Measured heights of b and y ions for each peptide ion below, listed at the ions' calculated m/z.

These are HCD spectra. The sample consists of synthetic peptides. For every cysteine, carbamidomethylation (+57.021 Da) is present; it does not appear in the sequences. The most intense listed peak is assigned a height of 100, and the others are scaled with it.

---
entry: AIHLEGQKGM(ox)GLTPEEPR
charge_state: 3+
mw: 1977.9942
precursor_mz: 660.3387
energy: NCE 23
ions:
  185.128: 2.4  # b2+
  272.172: 64.4  # y2+
  314.158: 11.6  # y5++
  322.187: 66.1  # b3+
  364.682: 4.6  # y6++
  401.214: 7.2  # y3+
  435.271: 33.2  # b4+
  541.277: 16.0  # b10++
  551.763: 4.1  # y10++
  564.314: 26.3  # b5+
  569.787: 6.4  # b11++
  615.811: 9.4  # y11++
  621.336: 4.8  # b6+
  626.329: 37.4  # b12++
  627.310: 79.7  # y5+
  676.853: 60.4  # b13++
  679.840: 5.2  # y12++
  708.351: 51.0  # y13++
  728.357: 36.7  # y6+
  749.394: 11.9  # b7+
  772.872: 76.5  # y14++
  789.901: 8.7  # b15++
  829.414: 100.0  # y15++
  841.441: 3.7  # y7+
  854.422: 56.4  # b16++
  877.489: 6.0  # b8+
  897.944: 30.0  # y16++
  898.463: 32.9  # y8+
  1102.520: 6.5  # y10+
  1352.699: 4.5  # b13+

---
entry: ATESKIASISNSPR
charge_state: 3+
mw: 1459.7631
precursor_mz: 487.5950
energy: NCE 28
ions:
  173.092: 25.1  # b2+
  175.119: 6.8  # y1+
  237.127: 2.0  # y4++
  272.172: 9.4  # y2+
  280.643: 7.8  # y5++
  337.185: 4.8  # y6++
  359.204: 19.2  # y3+
  389.167: 1.5  # b4+
  394.711: 1.5  # b8++
  416.220: 2.0  # y8++
  473.247: 38.4  # y4+
  494.769: 3.1  # b10++
  517.262: 10.3  # b5+
  536.809: 5.0  # y10++
  560.279: 100.0  # y5+
  580.325: 24.1  # y11++
  595.307: 2.0  # b12++
  630.346: 6.9  # b6+
  644.846: 43.3  # y12++
  673.363: 13.0  # y6+
  695.370: 15.1  # y13++
  701.383: 4.9  # b7+
  760.395: 15.6  # y7+
  788.415: 23.9  # b8+
  831.432: 17.9  # y8+
  901.499: 3.2  # b9+
  944.516: 7.3  # y9+

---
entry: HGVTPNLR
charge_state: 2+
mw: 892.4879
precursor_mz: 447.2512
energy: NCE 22
ions:
  175.119: 6.8  # y1+
  195.088: 43.7  # b2+
  294.156: 24.1  # b3+
  395.204: 9.9  # b4+
  499.299: 15.4  # y4+
  600.346: 41.0  # y5+
  606.299: 3.3  # b6+
  699.415: 42.2  # y6+
  719.383: 4.9  # b7+
  756.436: 100.0  # y7+